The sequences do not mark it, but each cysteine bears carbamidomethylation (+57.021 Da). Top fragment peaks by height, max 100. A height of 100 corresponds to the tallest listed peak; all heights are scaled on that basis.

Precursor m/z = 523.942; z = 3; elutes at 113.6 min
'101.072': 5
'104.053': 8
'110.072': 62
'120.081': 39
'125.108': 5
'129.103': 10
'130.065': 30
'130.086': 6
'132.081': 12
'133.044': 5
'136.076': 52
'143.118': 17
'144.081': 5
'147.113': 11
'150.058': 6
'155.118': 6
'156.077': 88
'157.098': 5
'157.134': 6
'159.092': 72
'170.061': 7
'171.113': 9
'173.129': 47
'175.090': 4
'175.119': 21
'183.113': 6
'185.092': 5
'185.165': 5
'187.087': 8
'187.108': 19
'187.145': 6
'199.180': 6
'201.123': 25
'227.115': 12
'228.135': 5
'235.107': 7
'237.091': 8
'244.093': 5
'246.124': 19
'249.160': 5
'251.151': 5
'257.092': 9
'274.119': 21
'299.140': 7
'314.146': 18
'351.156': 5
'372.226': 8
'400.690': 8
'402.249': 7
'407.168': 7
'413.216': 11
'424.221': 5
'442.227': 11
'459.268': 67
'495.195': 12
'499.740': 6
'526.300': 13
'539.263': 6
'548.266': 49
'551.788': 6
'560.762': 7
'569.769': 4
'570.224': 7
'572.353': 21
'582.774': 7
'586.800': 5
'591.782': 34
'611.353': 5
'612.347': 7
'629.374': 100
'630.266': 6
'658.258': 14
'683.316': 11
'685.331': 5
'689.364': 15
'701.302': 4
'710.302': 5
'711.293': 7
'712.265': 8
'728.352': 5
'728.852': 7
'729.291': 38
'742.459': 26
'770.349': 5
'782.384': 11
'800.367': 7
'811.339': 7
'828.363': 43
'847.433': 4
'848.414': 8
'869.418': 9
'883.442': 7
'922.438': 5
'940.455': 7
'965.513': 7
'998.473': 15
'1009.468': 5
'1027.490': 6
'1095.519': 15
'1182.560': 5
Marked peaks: 175.119: y1 +R | 402.249: y3 +NI | 459.268: y4 +G | 572.353: y5 +L | 629.374: y6 +G | 742.459: y7 +L | 495.195: b4 | 658.258: b5 +Y | 729.291: b6 +A | 828.363: b7 +V | 998.473: b9 +LG | 499.740: b9^2 | 612.347: y6-NH3 | 711.293: b6-H2O | 712.265: b6-NH3 | 811.339: b7-NH3 | 630.266: a5 | 701.302: a6 | 800.367: a7 | 228.135: int(GLG) | 101.072: Q immonium | 110.072: H immonium | 136.076: Y immonium
First choice: NQDHYAVLGLGNIR (0.99)
Mods: none; Chemical formula: C68H108N22O21; Theoretical neutral mass: 1568.8059 Da; Bond coverage: 9 of 13; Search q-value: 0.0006; Measured neutral mass: 1568.804 Da

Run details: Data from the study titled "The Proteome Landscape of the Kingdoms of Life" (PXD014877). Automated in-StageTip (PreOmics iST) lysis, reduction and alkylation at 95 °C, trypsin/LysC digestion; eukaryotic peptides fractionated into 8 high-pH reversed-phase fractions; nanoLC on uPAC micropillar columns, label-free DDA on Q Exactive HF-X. The protein sample was treated with trypsin for digestion. Fragmentation technique: HCD.